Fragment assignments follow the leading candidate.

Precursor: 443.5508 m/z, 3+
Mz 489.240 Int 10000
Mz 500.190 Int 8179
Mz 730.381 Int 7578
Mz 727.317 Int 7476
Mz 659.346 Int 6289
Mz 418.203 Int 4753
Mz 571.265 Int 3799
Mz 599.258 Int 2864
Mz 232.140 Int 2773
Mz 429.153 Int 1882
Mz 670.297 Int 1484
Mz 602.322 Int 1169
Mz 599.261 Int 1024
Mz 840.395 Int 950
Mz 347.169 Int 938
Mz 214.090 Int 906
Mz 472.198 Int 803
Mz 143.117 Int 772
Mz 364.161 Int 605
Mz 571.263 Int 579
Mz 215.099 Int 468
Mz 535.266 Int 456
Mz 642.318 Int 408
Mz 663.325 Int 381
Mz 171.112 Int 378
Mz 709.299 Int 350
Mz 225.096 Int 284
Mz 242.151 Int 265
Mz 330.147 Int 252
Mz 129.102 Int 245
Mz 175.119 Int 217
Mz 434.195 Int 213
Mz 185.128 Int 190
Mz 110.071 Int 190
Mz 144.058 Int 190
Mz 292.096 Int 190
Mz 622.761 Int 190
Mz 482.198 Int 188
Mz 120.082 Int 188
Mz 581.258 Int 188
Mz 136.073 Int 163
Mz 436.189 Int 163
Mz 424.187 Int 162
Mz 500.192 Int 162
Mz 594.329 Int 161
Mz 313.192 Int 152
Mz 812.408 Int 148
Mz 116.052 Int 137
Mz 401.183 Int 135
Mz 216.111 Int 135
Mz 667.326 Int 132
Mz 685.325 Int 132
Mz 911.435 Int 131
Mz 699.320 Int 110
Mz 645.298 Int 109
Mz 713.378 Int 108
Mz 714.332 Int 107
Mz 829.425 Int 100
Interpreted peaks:
175.119	y1
232.140	y2
347.169	y3
418.203	y4
489.240	y5
602.322	y6
659.346	y7
730.381	y8
225.096	b2
429.153	b4
500.192	b5
599.261	b6
670.297	b7
727.317	b8
364.161	b8^2
840.395	b9
911.435	b10
401.183	y4-NH3
642.318	y7-NH3
436.189	b5-CH4SO
709.299	b8-H2O
472.198	a5
571.263	a6
699.320	a8
812.408	a9
143.117	AV-CO internal
171.112	AV internal
185.128	LA internal
242.151	AVA internal
292.096	SGM(ox) internal
110.071	H immonium
Proposed peptide: HSGM(ox)AVAGLAADGR [99%]
Theoretical neutral mass: 1327.6303 Da
Explained intensity: 72%
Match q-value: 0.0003
Source protein: Proteasome subunit alpha type (E5676_scaffold1212G00510, A0A5D3DZU0)
Precursor neutral mass: 1327.631 Da
Order taken from the database: H1-S2, G3-M4

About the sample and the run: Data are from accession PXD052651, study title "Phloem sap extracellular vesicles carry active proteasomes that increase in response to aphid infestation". Organism: Cucumis melo var. momordica. Sample conditions: material: phloem sap extracellular vesicles. Protein cleavage by trypsin. The instrument in this experiment was TripleTOF 5600.